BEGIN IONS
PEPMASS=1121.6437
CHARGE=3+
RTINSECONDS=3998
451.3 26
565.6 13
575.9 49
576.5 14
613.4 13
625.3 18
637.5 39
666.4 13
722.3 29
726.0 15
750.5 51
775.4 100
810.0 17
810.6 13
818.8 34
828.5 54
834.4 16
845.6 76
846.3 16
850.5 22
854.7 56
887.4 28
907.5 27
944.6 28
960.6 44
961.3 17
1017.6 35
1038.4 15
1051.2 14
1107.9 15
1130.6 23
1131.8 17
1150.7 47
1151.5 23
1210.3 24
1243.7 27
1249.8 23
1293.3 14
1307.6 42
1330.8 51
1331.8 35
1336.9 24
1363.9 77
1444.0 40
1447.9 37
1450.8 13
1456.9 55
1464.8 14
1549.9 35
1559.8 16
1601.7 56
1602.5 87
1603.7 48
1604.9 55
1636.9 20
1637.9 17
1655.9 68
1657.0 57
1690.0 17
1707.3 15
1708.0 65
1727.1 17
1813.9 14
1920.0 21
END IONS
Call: (+304.21)-IK(+304.21)GGADVSGGVSAPDISLGEGHLSVK(+304.21)
Estimated confidence: very strong
PTMs: a TMTpro tag on the N-terminus, a TMTpro tag on K2 and a TMTpro tag on K26 | Chemical formula: C129[13C]21H251N33[15N]6O46 | Calculated monoisotopic mass: 3361.9027 Da | Mass error: +2.0 ppm | Matched intensity: 71% | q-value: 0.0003 | From protein: Neuroblast differentiation-associated protein AHNAK (AHNAK, Q09666) | Protein's organism: Homo sapiens
Matched peaks: y1 451.3, b6^2 575.9, b7^2 625.3, y3 637.5, b10^2 726.0, y4 750.5, b11^2 775.4, y13^2 828.5, b13-H2O^2 845.6, b2 850.5, b13^2 854.7, y15^2 or b3 907.5, y6 944.6, b15^2 960.6, y8 1130.6, b6 1150.7, b6+i 1151.5, b20^2 1210.3, y9 1243.7, b7 1249.8, b22^2 1307.6, y10 1330.8, y10+i 1331.8, b8 1336.9, b23^2 1363.9, y11 1444.0, b25-H2O^2 1447.9, b10 1450.8, b25^2 1456.9, y25-NH3^2 or y25-H2O^2 1464.8, b11 1549.9, b12 1636.9, b12+i 1637.9, y13 1655.9, y13+i 1657.0, b13-H2O 1690.0, b13 1708.0, y14 1727.1, y15 1813.9, b15 1920.0

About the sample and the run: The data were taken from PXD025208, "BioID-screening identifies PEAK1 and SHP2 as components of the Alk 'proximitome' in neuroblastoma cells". The specimen is from Homo sapiens. Recorded for this sample: strain: neuroblastoma cell line expressing inducible ALK-BirA*; material: cells; extract: streptavidin pull-down of biotinylated proteins. The protein sample was treated with trypsin for digestion. Mass spectrometer Orbitrap Fusion Lumos, fragmentation CID. MS2 resolution: low (0.5 m/z tolerance).